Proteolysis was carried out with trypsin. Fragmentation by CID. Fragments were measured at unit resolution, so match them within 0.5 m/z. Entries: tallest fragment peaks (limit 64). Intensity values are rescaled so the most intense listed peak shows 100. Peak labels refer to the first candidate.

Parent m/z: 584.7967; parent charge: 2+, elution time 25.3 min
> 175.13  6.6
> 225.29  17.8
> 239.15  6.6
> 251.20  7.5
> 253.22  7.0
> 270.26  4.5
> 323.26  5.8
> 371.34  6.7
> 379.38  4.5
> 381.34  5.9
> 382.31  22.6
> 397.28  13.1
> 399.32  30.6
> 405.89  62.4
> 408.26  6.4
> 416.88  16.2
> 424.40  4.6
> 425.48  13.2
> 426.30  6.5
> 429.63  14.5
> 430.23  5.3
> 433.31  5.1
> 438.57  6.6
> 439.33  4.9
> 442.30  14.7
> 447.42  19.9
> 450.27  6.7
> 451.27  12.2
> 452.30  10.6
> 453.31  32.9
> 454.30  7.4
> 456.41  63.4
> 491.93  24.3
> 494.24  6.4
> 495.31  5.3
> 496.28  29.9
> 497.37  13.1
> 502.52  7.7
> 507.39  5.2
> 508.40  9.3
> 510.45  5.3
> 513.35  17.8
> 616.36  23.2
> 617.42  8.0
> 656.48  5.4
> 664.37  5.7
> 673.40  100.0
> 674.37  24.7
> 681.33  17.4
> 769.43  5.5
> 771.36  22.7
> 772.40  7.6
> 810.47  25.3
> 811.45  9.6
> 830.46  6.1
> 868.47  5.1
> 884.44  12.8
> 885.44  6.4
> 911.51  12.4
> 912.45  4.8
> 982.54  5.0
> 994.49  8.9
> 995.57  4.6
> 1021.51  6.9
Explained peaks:
y6: 673.40
y8++: 456.41
y7++: 405.89
b4: 496.28
y7: 810.47
y6 iso1: 674.37
y9++: 491.93
y5: 616.36
y8-H2O++: 447.42
b6: 681.33
b4 iso1: 497.37
y8: 911.51
y7 iso1: 811.45
b9: 994.49
y5 iso1: 617.42
y1: 175.13
b6-NH3: 664.37
y9: 982.54
y8 iso1: 912.45
b9 iso1: 995.57
Sequences that fit:
#1 WATHGKPSER	0.99
Molecular formula: C51H77N17O15
Intensity explained: 52%
Bond coverage: 7 of 9
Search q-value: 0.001
Organism: Bdellovibrio bacteriovorus
Stretches of unproven order: P7-E9